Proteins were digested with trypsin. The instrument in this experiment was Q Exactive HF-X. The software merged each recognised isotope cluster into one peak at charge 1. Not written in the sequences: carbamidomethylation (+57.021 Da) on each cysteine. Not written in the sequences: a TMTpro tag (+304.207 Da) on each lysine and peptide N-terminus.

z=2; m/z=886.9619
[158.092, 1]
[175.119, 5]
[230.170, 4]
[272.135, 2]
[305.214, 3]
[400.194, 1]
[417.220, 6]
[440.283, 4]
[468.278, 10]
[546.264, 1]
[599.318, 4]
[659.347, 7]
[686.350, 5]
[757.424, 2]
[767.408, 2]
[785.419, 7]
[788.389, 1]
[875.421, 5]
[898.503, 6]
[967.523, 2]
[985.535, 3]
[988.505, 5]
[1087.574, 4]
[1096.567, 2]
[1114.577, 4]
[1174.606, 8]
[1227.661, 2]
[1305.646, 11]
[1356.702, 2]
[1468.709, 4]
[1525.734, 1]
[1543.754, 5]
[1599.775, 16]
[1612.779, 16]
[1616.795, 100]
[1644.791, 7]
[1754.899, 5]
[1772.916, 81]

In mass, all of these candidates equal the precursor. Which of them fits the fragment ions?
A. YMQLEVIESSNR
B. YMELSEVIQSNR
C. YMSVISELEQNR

Answer: C

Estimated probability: 99%
Marked peaks:
1772.916  precursor
1305.646  y11
468.278  b1
1174.606  y10
785.419  b4
659.347  y5
898.503  b5
417.220  y3
988.505  y8
875.421  y7
175.119  y1
686.350  b3
599.318  b2
440.283  a1
1087.574  y9
1114.577  b7
305.214  cleaved tag
985.535  b6
1096.567  b7-H2O
1356.702  b9
272.135  y2-NH3
967.523  b6-H2O
1227.661  b8
757.424  a4
767.408  b4-H2O
400.194  y3-NH3
546.264  y4
788.389  y6
158.092  y1-NH3